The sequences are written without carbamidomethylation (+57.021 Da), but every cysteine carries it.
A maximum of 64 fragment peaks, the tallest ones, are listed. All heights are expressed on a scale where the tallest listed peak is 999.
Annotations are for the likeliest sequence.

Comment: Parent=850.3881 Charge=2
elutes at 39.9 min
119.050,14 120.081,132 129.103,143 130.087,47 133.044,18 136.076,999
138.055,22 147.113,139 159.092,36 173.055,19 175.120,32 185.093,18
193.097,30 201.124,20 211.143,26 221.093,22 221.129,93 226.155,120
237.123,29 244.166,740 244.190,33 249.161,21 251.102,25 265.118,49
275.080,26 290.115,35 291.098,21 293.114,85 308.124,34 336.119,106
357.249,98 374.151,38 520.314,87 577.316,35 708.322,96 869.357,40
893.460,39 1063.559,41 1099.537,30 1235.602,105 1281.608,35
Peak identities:
y1 +K 147.113
y2 +P 244.166
y3 +I 357.249
y4 +Y 520.314
y7 +NCV 893.460
y9 +GL 1063.559
y11 +GD 1235.602
b2 +DG 173.055
b3 +Y 336.119
y1-H2O 129.103
y1-NH3 130.087
y2-H2O 226.155
a3 308.124
internal-GY-CO 193.097
internal-IP 211.143
internal-GY 221.093
internal-YE-CO 265.118
internal-NC 275.080
internal-YE 293.114
internal-NCV 374.151
C(cam) immonium 133.044
Y immonium 136.076
Suggested sequence: DGYEGDGLNCVYIPK, 0.99
Modified residues: only the fixed ones
Chemical formula: C74H110N18O26S
Backbone bonds with an ion: 9 of 14
Species: Mus musculus
Observed mass: 1698.762 Da

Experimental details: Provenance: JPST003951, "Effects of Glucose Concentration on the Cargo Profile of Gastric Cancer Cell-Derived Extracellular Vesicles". The sample derives from Mus musculus. The protease used was trypsin. The peptides were measured on Q Exactive.